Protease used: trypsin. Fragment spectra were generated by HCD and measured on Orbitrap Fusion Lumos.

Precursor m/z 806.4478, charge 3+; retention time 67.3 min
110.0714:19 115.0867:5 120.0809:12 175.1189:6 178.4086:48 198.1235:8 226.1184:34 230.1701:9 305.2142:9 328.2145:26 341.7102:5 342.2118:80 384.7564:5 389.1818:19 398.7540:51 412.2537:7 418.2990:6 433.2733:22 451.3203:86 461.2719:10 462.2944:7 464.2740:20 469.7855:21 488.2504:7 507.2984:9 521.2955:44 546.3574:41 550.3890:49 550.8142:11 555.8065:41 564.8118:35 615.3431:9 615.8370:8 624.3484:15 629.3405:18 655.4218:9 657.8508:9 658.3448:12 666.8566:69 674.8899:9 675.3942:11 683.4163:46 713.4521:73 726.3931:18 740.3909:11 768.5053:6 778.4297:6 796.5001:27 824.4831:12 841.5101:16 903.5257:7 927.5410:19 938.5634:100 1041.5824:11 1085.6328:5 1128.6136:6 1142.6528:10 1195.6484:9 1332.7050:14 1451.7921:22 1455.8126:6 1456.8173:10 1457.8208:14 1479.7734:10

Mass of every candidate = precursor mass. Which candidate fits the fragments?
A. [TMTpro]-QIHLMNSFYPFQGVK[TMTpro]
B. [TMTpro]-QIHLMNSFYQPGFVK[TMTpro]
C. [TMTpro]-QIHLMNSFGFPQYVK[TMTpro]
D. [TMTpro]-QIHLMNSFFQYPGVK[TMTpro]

Option C, [TMTpro]-QIHLMNSFGFPQYVK[TMTpro]. The b and y ion matches total 15 for A, 15 for B, 24 for C and 15 for D.

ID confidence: 0.99
Assignments:
imm(H): 110.0714
imm(F): 120.0809
internal-PQ-CO: 198.1235
internal-PQ: 226.1184
whole tag: 305.2142
b3++: 342.2118
internal-PQY: 389.1818
b4++: 398.7540
b1: 433.2733
y1: 451.3203
y5-NH3++: 461.2719
b5++: 464.2740
y5++: 469.7855
internal-PQYV: 488.2504
b6++: 521.2955
b2: 546.3574
y2: 550.3890
b7-H2O++: 555.8065
b7++: 564.8118
b8-H2O++: 629.3405
a3: 655.4218
b9-H2O++: 657.8508
b9-NH3++: 658.3448
b9++: 666.8566
b3: 683.4163
y3: 713.4521
b10++: 740.3909
a4: 768.5053
b4: 796.5001
y4-NH3: 824.4831
y4: 841.5101
b5: 927.5410
y5: 938.5634
b6: 1041.5824
y6: 1085.6328
b7: 1128.6136
y7: 1142.6528
b9: 1332.7050
b10: 1479.7734